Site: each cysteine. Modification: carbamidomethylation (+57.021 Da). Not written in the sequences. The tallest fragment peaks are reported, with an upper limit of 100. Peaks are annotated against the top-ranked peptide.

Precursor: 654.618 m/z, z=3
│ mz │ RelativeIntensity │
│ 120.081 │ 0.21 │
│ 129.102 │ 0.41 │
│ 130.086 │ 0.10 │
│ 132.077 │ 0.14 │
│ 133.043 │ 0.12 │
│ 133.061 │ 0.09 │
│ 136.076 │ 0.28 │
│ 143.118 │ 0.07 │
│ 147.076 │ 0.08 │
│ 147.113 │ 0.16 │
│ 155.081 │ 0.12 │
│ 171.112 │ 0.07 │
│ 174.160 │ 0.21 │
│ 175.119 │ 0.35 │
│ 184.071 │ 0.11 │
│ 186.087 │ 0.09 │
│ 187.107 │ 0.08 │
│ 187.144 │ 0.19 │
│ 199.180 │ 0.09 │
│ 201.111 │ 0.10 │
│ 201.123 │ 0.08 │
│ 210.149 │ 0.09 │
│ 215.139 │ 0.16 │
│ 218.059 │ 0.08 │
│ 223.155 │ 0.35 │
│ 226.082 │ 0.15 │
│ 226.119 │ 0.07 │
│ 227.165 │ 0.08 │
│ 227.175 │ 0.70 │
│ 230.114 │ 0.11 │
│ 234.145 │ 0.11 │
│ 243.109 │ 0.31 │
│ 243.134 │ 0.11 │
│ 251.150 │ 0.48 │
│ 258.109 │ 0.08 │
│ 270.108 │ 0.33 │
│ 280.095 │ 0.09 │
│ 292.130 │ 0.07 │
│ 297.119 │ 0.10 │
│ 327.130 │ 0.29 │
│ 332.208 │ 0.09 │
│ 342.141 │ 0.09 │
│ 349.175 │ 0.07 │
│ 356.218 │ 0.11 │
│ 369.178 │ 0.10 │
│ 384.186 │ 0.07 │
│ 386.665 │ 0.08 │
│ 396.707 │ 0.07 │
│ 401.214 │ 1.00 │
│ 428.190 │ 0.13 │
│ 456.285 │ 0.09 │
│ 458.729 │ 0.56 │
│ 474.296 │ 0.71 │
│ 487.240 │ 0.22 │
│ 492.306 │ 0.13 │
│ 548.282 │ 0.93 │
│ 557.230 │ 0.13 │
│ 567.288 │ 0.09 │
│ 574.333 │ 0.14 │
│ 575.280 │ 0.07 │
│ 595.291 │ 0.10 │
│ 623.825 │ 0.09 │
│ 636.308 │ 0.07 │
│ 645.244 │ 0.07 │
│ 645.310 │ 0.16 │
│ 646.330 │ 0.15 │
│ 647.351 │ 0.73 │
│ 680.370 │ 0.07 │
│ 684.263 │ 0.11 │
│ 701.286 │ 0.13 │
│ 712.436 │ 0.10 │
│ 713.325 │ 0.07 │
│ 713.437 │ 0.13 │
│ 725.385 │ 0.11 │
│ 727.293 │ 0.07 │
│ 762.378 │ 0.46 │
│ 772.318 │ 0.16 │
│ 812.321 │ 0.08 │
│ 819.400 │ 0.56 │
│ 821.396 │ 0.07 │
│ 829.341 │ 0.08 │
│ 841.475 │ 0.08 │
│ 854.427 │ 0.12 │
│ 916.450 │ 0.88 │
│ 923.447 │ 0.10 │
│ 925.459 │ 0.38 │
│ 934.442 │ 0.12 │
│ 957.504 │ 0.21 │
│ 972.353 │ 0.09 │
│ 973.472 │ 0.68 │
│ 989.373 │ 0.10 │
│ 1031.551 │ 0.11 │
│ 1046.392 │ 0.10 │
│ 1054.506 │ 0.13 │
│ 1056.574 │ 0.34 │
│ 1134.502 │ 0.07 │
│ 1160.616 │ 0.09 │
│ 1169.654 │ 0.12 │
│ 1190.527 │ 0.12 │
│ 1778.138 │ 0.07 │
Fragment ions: 175.119 (y1 +R), 401.214 (y3 +PE), 201.111 (y3²⁺), 548.282 (y4 +F), 647.351 (y5 +V), 762.378 (y6 +D), 819.400 (y7 +G), 916.450 (y8 +P), 458.729 (y8²⁺), 973.472 (y9 +G), 487.240 (y9²⁺), 1190.527 (y11 +GC), 243.109 (b2 +NQ), 428.190 (b4 +GQ), 557.230 (b5 +E), 701.286 (b7 +SG), 772.318 (b8 +A), 829.341 (b9 +G), 989.373 (b10 +C), 1046.392 (b11 +G), 384.186 (y3-NH3), 226.082 (b2-NH3), 684.263 (b7-NH3), 812.321 (b9-NH3), 972.353 (b10-NH3), 155.081 (internal GP), 186.087 (internal QG), 218.059 (internal GC), 230.114 (internal QE-CO), 258.109 (internal QE), 270.108 (internal PGD), 327.130 (internal GPGD), 369.178 (internal PGDV), 120.081 (Imm-F), 133.043 (Imm-C(cam))
ID: NQGQESGAGCGPGDVFPER, probability 0.99
Mods: only the fixed ones
Cleavages seen: 14 of 18
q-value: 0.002

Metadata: enzyme=trypsin. Measured on Q Exactive.